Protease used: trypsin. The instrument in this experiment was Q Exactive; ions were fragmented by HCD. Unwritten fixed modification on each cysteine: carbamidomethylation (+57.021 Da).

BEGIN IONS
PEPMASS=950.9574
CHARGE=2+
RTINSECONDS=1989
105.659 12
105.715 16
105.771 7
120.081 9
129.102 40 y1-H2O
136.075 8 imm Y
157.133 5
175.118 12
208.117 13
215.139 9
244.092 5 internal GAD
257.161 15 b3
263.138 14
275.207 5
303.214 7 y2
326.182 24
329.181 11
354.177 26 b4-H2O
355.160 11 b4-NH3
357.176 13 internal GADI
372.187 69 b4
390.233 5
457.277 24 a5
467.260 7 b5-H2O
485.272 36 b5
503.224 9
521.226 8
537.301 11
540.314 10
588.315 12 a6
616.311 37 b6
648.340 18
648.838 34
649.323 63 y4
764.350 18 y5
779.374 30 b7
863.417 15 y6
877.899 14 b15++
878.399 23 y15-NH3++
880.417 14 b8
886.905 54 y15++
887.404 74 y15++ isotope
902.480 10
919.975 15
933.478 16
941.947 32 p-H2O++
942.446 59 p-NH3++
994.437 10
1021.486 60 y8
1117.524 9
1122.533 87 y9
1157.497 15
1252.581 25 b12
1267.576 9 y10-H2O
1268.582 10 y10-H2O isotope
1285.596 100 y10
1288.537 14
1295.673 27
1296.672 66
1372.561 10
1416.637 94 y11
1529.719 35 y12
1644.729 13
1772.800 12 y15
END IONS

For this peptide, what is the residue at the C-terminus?
The residue is lysine (K).

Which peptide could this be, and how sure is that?
#1 KGADIMYTGTVDCWRK	99%